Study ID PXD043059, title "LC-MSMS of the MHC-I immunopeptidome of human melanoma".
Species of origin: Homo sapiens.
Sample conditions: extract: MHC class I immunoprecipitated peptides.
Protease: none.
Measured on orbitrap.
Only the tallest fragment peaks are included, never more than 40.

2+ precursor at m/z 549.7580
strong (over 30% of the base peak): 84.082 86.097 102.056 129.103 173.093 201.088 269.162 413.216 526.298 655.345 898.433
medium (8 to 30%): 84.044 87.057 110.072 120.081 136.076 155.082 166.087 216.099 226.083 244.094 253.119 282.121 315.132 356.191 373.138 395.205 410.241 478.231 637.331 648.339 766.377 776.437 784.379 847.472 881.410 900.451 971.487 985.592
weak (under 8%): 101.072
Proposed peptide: AENEEIGSHI
P(correct): 0.99
Modifications: none
Molecular formula: C45H71N13O19
Monoisotopic mass: 1097.4989 Da
Matched intensity: 67%
Backbone bonds with an ion: 7 of 9
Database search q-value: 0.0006
Protein's organism: Homo sapiens
Matched peaks:
imm(E-H2O)	84.044
imm(L/I)	86.097
imm(N)	87.057
imm(E)	102.056
imm(H)	110.072
a2	173.093
b2	201.088
int(EN-CO)	216.099
int(EN-H2O)	226.083
int(EN)	244.094
y2	269.162
int(GSH)	282.121
b3	315.132
y3	356.191
int(ENE)	373.138
y4-H2O	395.205
y4	413.216
y5	526.298
y6-H2O	637.331
y6	655.345
y7-H2O	766.377
y7	784.379
y8-NH3	881.410
y8	898.433
Probable second peptide in the scan: KAYDKAVASF, 2+, precursor 550.30. Ions: y1 166.087, y2 253.119, b4 478.231, b7 776.437, b8 847.472, y8 900.451, y9 971.487